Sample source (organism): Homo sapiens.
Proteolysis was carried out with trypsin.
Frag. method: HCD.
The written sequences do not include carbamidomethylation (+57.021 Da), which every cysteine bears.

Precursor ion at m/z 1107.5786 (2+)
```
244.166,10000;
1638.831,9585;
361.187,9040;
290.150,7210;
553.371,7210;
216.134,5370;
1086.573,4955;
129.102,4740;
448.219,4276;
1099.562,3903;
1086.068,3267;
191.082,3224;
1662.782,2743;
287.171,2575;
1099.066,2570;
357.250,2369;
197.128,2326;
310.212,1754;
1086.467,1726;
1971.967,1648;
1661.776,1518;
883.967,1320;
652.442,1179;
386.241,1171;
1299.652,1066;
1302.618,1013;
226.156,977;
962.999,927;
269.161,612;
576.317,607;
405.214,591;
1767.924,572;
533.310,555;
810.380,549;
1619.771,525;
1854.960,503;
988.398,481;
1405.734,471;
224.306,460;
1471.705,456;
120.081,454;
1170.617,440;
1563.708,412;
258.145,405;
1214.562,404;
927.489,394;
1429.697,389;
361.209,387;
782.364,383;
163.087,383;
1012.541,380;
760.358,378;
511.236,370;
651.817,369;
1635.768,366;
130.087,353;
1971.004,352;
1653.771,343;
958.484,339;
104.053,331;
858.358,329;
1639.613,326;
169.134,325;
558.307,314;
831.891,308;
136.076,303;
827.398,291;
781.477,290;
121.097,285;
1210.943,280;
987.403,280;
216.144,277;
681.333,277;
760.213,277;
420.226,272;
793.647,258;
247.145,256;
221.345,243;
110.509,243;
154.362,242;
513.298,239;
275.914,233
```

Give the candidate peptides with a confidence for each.
(carb)-FVASKPLEEEEMEVPVLPK
ID confidence: firm, 99%
Not ruled out: none

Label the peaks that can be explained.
{"104.053": "Imm-M", "120.081": "Imm-F", "129.102": "y1-H2O+", "130.087": "y1-NH3+", "163.087": "a1+", "169.134": "int VP-CO", "191.082": "b1+", "197.128": "int VP", "216.134": "int SK", "226.156": "y2-H2O+", "244.166": "y2+", "258.145": "int VAS", "269.161": "int ASK-H2O", "287.171": "int ASK", "290.150": "b2+", "310.212": "int PVL", "357.250": "y3+", "361.187": "b3+", "386.241": "int VASK", "420.226": "a4+", "448.219": "b4+", "553.371": "y5+", "558.307": "b5-H2O+", "576.317": "b5+", "651.817": "b11++", "652.442": "y6+", "781.477": "y7+", "883.967": "y15++", "927.489": "y16++", "962.999": "y17++", "1012.541": "y18++", "1099.066": "parent-NH3++", "1099.562": "parent-NH3++ isotope", "1170.617": "y10+", "1299.652": "y11+", "1302.618": "b11+", "1638.831": "y14+", "1661.776": "b14+", "1662.782": "b14+ isotope"}

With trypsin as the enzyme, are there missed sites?
No, none.

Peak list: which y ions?
y2, y3, y5, y6, y7, y10, y11, y14, y15, y16, y17 and y18.